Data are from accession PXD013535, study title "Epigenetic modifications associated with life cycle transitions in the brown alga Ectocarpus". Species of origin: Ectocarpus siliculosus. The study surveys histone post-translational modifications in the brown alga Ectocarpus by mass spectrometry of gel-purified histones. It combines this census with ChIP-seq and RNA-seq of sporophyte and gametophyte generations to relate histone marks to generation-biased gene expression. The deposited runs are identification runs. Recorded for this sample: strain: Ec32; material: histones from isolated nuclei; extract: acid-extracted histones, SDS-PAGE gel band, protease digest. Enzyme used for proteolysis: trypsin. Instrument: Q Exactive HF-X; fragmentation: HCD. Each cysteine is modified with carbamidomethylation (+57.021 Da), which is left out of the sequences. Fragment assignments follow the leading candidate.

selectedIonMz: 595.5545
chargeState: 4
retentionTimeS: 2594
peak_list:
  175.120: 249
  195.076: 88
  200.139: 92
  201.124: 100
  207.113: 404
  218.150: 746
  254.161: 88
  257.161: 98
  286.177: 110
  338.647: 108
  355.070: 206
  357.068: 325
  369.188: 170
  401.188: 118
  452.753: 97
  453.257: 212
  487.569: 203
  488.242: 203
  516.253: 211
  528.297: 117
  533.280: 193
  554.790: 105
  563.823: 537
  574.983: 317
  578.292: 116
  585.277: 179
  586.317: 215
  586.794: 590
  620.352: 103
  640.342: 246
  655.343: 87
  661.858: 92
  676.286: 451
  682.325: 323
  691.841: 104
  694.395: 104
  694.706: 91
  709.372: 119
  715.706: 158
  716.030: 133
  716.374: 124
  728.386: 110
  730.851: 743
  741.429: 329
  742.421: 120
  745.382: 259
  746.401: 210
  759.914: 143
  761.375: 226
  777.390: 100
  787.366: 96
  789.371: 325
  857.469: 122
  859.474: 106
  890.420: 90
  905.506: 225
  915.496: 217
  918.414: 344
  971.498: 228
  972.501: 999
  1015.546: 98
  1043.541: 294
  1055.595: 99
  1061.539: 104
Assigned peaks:
ion	m/z
y2 +AK	218.15
y8	741.43
y11 +ADK	1055.60
y11 2+	528.30
y12 2+ +A	563.82
y13 2+ +L	620.35
y15 2+ +N[+0.9840]T	728.39
y21 3+	715.71
b7	777.39
y2-H2O	200.14
y2-NH3	201.12
a2	207.11
int. TLA	286.18
Matches:
1) AYSLRDAM[+15.9949]N[+0.9840]TLAADKPQAAGVAK (prob. 80%)
Neutral mass: 2378.189 Da